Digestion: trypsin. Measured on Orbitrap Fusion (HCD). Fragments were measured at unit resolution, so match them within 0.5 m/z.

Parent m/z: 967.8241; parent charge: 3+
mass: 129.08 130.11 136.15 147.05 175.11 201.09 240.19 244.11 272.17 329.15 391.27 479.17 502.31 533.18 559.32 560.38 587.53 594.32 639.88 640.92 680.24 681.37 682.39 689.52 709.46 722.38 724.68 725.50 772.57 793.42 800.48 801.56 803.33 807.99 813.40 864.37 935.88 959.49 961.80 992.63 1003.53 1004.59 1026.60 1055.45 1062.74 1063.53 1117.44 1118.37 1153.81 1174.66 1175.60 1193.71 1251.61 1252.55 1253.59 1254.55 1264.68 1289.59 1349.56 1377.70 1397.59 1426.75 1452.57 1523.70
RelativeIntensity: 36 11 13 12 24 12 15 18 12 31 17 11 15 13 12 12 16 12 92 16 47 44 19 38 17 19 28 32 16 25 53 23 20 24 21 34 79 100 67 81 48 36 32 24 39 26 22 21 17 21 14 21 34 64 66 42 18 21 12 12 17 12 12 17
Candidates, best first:
1. NAAFK[Carbamyl]LLPEHDVAYDGNPLAQQHGPR | long shot, 20%
2. [Carbamyl]-NAAFKLLPEHDVAYDGNPLAQQHGPR | long shot, 15%
The fragments leave the site open.
Neutral mass: 2900.450 Da
Fragment annotation for the leading candidate:
136.15	immonium Y
175.11	y_1
240.19	b_3-NH3
272.17	y_2
329.15	y_3
502.31	y_9++
559.32	y_10++
594.32	y_5
722.38	y_6
725.50	b_13++
793.42	y_7
864.37	b_15++
961.80	parent-H2O+++
1003.53	y_9
1004.59	y_9 isotope
1055.45	b_19++
1117.44	y_10
1174.66	y_11
1175.60	y_11 isotope
1289.59	y_12
1452.57	y_13
1523.70	y_14